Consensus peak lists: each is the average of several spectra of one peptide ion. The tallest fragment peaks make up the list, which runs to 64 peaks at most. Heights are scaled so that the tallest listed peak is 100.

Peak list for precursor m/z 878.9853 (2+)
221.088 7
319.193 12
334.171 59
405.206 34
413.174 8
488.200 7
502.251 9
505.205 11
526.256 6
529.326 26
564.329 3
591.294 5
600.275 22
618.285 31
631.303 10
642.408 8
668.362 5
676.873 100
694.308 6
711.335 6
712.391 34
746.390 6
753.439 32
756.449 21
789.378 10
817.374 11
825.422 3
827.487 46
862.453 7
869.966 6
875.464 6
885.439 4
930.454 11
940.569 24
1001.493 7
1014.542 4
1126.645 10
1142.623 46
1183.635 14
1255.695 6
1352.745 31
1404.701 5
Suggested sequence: GYLAPEWLANLPITAK
Assignment confidence: near certain, 99%
Close rivals: none
Formula: C84H129N19O22; Calculated monoisotopic mass: 1755.9560 Da; Bond coverage: 11 of 15
Explained peaks: 319.193 is y3 +TAK; 529.326 is y5 +PI; 642.408 is y6 +L; 756.449 is y7 +N; 827.487 is y8 +A; 940.569 is y9 +L; 1126.645 is y10 +W; 1255.695 is y11 +E; 1352.745 is y12 +P; 676.873 is y12++; 712.391 is y13++ +A; 221.088 is b2 +GY; 334.171 is b3 +L; 405.206 is b4 +A; 502.251 is b5 +P; 631.303 is b6 +E; 817.374 is b7 +W; 930.454 is b8 +L; 1001.493 is b9 +A; 668.362 is y12-NH3++; 789.378 is a7; 869.966 is prec-H2O++; 413.174 is internal PEW; 526.256 is internal PEWL; 711.335 is internal PEWLAN

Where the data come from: Sample species: Zea mays. Note that fragmentation was by CID.